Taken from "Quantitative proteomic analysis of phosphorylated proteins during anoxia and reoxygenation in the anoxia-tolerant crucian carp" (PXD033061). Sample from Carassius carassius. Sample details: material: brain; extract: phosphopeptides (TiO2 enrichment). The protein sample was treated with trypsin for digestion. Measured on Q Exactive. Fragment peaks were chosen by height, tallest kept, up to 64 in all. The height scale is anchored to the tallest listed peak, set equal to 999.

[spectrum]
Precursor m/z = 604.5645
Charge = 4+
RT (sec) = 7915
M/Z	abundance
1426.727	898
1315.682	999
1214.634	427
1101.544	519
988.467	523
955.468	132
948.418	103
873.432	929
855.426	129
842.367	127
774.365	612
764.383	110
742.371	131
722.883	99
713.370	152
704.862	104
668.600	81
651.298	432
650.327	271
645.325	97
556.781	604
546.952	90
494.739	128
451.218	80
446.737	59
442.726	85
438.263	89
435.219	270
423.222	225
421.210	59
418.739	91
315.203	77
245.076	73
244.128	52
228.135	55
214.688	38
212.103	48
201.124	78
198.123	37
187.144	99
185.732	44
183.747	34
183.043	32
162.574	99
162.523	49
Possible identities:
#1 SKVGSADEVVQTIISHITDSSNK (99%)
Modified residues: none
Formula: C101H171N29O39
Precursor mass error: -0.0 ppm
Bond coverage: 12 of 22
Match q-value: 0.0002
Order not fixed by the main ion series: S1-V3, G4-D7, V10-Q11, T18-D19, S20-K23
Peak annotations:
435.219	y4
651.298	y6
764.383	y7
451.218	y8++
988.467	y9
494.739	y9++
1101.544	y10
1214.634	y11
1315.682	y12
315.203	b3
645.325	b7
774.365	b8
873.432	b9
244.128	y2-NH3
1426.727	y13-NH3
713.370	y13-H2O++
198.123	b2-H2O
855.426	b9-H2O
955.468	b10-NH3
201.124	int IS
228.135	int VQ
245.076	int DE